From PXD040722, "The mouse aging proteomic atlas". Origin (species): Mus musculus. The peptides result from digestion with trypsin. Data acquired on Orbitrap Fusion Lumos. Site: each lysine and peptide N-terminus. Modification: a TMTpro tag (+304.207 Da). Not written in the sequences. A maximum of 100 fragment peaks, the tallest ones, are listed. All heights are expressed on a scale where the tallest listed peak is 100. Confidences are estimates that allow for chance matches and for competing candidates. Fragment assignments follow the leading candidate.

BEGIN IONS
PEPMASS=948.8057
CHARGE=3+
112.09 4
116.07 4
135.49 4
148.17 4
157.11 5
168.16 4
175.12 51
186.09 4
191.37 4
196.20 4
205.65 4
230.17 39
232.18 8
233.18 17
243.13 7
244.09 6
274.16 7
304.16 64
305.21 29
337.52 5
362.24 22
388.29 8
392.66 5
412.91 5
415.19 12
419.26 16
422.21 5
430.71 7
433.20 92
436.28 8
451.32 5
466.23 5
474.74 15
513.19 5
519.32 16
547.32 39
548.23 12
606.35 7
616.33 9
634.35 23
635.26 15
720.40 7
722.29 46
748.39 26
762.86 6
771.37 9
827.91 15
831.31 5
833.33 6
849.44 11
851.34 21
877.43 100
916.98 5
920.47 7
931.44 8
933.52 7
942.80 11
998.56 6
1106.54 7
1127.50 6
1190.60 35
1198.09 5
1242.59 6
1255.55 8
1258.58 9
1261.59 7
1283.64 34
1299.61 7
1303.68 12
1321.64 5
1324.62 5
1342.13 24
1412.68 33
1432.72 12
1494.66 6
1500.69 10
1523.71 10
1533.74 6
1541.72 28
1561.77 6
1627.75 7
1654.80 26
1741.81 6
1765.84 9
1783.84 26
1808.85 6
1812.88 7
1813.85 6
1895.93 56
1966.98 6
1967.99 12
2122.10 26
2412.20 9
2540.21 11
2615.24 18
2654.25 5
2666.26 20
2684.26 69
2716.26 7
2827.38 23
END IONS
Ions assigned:
  112.09 R-NH3 immonium
  157.11 y1-H2O
  175.12 y1
  186.09 int(GQ)
  243.13 int(LE)
  244.09 int(NE)
  304.16 y2
  305.21 intact tag
  362.24 b1
  415.19 y3-H2O
  419.26 b2
  433.20 y3
  519.32 a3
  547.32 b3
  548.23 y4
  606.35 a4
  616.33 b4-H2O
  634.35 b4
  635.26 y5
  720.40 a5
  722.29 y6
  748.39 b5
  762.86 y10-NH3²⁺
  771.37 y10²⁺
  827.91 y11²⁺
  833.33 y7-H2O
  849.44 a6
  851.34 y7
  877.43 b6
  931.44 b7-NH3
  942.80 prec-H2O³⁺
  1190.60 b9
  1198.09 b17-NH3²⁺
  1283.64 y8
  1303.68 b10
  1412.68 y9
  1432.72 b11
  1523.71 y10-H2O
  1541.72 y10
  1561.77 b12
  1654.80 y11
  1765.84 y12-H2O
  1783.84 y12
  1967.99 y14
  2412.20 b17
Proposed peptides:
1. GGQSNEALELEEKESSDEER - secure
Mods: only the fixed ones
Calculated mass: 2843.3918 Da
Matched intensity: 62%
Bond coverage: 18 of 19
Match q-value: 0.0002
Source protein: Small integral membrane protein 24 (Smim24, Q0VG18)
Measured neutral mass: 2843.395 Da